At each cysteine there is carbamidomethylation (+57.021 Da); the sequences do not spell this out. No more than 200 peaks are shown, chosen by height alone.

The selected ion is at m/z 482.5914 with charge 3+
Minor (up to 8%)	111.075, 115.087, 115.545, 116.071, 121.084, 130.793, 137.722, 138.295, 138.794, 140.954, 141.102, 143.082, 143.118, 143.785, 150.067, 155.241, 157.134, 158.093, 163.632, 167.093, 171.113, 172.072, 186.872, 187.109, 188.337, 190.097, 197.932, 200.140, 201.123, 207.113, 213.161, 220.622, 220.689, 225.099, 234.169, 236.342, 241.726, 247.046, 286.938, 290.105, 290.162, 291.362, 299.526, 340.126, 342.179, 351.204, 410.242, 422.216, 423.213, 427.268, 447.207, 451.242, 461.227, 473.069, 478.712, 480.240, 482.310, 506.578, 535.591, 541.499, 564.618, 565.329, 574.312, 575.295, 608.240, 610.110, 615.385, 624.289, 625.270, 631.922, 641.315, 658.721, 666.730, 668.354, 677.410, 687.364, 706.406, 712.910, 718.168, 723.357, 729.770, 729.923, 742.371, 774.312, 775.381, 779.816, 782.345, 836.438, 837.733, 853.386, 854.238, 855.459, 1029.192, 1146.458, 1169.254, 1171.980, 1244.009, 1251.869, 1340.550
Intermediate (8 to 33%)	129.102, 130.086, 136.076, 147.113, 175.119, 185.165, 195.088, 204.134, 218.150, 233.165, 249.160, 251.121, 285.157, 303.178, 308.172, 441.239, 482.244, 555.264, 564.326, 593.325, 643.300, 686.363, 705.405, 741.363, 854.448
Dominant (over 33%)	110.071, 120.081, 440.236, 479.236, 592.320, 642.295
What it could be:
* HGLNGILVSN[+0.9840]HGAR (confidence 99%)
Molecular formula: C61H100N22O19 | Monoisotopic mass: 1444.7535 Da | Matched intensity: 62% | Protein: 2-Hydroxyacid oxidase 1 (HAO1, Q9UJM8) | Neutral mass: 1444.752 Da | Residues the ladder does not order: H1-G2, G12-A13
Matched peaks:
440.24 → y(4)
642.30 → y(6)
479.24 → b(5)
110.07 → immonium H
592.32 → b(6)
195.09 → b(2)
705.41 → b(7)
741.36 → y(7)
564.33 → a(6)
555.26 → y(5)
175.12 → y(1)
303.18 → y(3)
854.45 → y(8)
441.24 → y(4) iso1
593.33 → b(6) iso1
308.17 → b(3)
185.17 → int(LV-CO)
643.30 → y(6) iso1
285.16 → int(GLN)
290.16 → b(3)-H2O
423.21 → y(4)-NH3
143.12 → int(GL-CO)
480.24 → b(5) iso1
422.22 → b(4)
677.41 → a(7)
111.08 → immonium H iso1
855.46 → y(8) iso1
172.07 → int(NG)
342.18 → int(GLNG)
451.24 → a(5)
742.37 → y(7) iso1
461.23 → b(5)-H2O
706.41 → b(7) iso1
171.11 → int(GL)
624.29 → y(6)-H2O
565.33 → a(6) iso1
340.13 → int(SN[+0.9840]H)
575.30 → b(6)-NH3
723.36 → y(7)-H2O
158.09 → y(1)-NH3
213.16 → int(LV)
167.09 → a(2)
836.44 → y(8)-H2O
220.62 → y(4)++
574.31 → b(6)-H2O
187.11 → int(VS)
625.27 → y(6)-NH3

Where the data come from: Sample origin: Homo sapiens. Sample details: clinical group: histologically normal; time: adult; material: liver; extract: basic reversed-phase peptide fractionation; method: basic reversed-phase fractionation, LTQ Orbitrap Elite; fraction: 22. Protein cleavage by trypsin. Ions fragmented via HCD.